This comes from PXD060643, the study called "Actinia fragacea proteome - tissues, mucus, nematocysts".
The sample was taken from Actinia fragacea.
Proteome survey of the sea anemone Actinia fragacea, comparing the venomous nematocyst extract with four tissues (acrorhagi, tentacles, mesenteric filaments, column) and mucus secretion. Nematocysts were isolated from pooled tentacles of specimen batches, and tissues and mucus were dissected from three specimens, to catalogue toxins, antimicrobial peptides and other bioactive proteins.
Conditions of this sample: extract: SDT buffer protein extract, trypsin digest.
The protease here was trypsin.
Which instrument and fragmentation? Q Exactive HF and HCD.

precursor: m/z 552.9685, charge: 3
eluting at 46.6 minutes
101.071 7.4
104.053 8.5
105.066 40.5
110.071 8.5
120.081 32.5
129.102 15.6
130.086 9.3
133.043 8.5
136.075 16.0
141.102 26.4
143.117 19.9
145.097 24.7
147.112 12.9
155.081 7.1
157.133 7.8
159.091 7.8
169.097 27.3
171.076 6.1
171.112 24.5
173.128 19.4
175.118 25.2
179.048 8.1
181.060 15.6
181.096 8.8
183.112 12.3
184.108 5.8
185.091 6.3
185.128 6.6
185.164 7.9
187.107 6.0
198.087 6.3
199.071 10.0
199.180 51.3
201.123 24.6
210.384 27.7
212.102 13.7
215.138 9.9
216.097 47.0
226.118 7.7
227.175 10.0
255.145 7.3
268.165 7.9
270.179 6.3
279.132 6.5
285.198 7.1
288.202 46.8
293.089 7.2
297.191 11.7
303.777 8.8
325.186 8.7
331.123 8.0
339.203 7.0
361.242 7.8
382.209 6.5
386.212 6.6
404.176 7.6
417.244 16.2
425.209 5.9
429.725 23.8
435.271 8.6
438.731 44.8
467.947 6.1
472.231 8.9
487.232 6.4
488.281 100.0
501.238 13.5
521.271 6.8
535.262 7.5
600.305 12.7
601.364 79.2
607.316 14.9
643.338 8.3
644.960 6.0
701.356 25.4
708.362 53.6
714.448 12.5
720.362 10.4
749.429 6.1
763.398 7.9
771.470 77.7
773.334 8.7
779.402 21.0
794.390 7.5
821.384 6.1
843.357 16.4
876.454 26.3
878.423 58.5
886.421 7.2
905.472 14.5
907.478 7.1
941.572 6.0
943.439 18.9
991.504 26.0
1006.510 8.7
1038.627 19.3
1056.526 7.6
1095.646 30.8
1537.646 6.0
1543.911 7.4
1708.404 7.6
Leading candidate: none found
Observed mass: 1655.884 Da